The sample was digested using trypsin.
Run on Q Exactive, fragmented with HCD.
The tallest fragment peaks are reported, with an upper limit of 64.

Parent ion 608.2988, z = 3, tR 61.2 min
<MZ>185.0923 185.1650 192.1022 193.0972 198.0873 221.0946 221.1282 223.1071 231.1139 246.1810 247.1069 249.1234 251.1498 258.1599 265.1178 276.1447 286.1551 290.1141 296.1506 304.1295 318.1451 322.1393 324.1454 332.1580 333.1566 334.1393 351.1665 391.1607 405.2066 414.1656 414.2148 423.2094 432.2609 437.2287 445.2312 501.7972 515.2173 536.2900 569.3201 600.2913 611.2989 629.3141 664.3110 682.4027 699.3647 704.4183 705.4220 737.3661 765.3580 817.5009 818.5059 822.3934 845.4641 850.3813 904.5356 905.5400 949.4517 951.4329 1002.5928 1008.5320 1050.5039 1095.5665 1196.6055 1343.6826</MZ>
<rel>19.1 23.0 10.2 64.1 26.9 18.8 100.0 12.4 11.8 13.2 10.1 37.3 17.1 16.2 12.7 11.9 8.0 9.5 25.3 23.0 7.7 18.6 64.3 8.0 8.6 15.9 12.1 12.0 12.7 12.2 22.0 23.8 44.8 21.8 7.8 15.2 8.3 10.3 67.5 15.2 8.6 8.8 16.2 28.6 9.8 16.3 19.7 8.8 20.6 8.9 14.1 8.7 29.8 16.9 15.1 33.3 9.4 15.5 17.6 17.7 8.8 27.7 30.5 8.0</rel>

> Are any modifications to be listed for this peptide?
No, none.

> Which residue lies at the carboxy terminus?
K, lysine.

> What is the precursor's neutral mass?
1821.875 Da = 3 × (m/z − 1.00728).

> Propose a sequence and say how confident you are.
ASGYTFTSYYIHWVK (secure, 99%)

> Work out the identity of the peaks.
b3-18 = 198.0873 | y2 = 246.1810 | int. GYT-18 = 304.1295 | int. GYT = 322.1393 | int. SYY = 414.1656 | int. YIH = 414.2148 | y3 = 432.2609 | int. IHW = 437.2287 | int. TSYY = 515.2173 | y4 = 569.3201 | int. YIHW = 600.2913 | y5 = 682.4027 | y6 = 845.4641 | y7 = 1008.5320 | y8 = 1095.5665 | y9 = 1196.6055 | y10 = 1343.6826

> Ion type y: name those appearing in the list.
y2, y3, y4, y5, y6, y7, y8, y9 and y10.

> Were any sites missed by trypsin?
Zero missed sites.

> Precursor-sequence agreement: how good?
By calculation the m/z is 608.2982, which means an error of +1.1 ppm.

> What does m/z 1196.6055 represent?
m/z 1196.6055 is assigned as y9, that is, the last 9 residues (TSYYIHWVK), charge 1+.